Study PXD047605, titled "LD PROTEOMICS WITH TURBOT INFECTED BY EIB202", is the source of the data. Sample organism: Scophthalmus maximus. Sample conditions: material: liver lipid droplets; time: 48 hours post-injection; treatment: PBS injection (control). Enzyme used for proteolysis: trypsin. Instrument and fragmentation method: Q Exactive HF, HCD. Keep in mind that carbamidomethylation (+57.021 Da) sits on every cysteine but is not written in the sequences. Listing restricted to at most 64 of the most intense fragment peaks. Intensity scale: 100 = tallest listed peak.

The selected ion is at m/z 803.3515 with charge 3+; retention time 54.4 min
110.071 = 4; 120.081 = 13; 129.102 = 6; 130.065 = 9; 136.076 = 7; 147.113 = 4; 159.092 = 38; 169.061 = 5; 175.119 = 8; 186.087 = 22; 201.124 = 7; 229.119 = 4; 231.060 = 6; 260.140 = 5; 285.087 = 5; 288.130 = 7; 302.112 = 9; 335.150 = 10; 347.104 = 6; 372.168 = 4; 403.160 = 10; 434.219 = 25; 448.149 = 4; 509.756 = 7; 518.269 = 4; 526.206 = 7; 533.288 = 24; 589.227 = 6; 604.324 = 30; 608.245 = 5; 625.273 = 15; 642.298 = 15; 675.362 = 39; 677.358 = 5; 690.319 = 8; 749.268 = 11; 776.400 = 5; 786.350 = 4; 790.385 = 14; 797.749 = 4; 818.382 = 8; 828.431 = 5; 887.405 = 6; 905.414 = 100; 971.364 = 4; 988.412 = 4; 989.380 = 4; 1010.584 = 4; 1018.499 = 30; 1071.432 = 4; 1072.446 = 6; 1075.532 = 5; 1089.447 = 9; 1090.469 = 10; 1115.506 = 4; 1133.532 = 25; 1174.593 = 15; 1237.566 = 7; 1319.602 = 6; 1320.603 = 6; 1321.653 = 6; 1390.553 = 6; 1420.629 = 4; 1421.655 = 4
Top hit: GQWGNVCGETWDLN[Deamidated]DAAVVCR (99%)
Formula: C101H150N30O35S2
Monoisotopic mass: 2407.0321 Da
Matched intensity: 73%
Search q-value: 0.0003
Neutral mass: 2407.033 Da
Peak assignments:
| m/z | ion |
|---|---|
| 905.414 | y8 |
| 675.362 | y6 |
| 159.092 | Imm-W |
| 1018.499 | y9 |
| 604.324 | y5 |
| 1133.532 | y10 |
| 434.219 | y3 |
| 533.288 | y4 |
| 186.087 | b2 |
| 625.273 | b6-NH3 |
| 642.298 | b6 |
| 790.385 | y7 |
| 335.150 | y2 |
| 403.160 | internal TWD |
| 1089.447 | b10 |
| 302.112 | internal WD |
| 175.119 | y1 |
| 526.206 | b5-NH3 |
| 201.124 | internal DL-CO |
| 509.756 | y9²⁺ |
| 1320.603 | y11 isotope |
| 1390.553 | b12 |
| 347.104 | internal CGE |
| 1319.602 | y11 |
| 887.405 | y8-H2O |
| 231.060 | internal N[Deamidated]D |
| 169.061 | b2-NH3 |
| 1115.506 | y10-H2O |
| 229.119 | internal DL |
| 372.168 | b3 |
| 971.364 | b9-NH3 |
| 448.149 | internal CGET |
| 1071.432 | b10-H2O |